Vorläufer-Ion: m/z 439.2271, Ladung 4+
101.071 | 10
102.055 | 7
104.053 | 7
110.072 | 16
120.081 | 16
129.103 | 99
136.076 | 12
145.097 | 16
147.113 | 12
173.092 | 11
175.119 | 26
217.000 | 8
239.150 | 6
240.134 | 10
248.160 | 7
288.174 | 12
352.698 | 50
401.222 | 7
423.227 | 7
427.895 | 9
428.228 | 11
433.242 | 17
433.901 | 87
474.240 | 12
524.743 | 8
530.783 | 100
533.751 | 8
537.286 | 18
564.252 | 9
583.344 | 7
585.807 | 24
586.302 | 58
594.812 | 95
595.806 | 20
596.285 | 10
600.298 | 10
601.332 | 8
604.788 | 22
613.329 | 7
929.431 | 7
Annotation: 101.071 Imm-Q; 102.055 Imm-E; 110.072 Imm-H; 129.103 y1-H2O; 147.113 y1; 248.160 y2; 433.242 y4; 474.240 b9-H2O^2; 604.788 b11^2
Likeliest peptide: AAHTAERLDQDINATK (90%)
Molecular formula: C72H120N24O27; Intensity explained: 23%; Bonds covered: 4 of 15; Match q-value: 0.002; Taxon: Mus musculus

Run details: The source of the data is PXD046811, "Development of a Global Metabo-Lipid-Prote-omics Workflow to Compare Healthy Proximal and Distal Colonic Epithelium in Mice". The sample was sourced from Mus musculus. The sample: genotype: wild type; health: healthy. Protein cleavage by trypsin. Acquisition details: instrument Q Exactive HF-X, fragmentation HCD.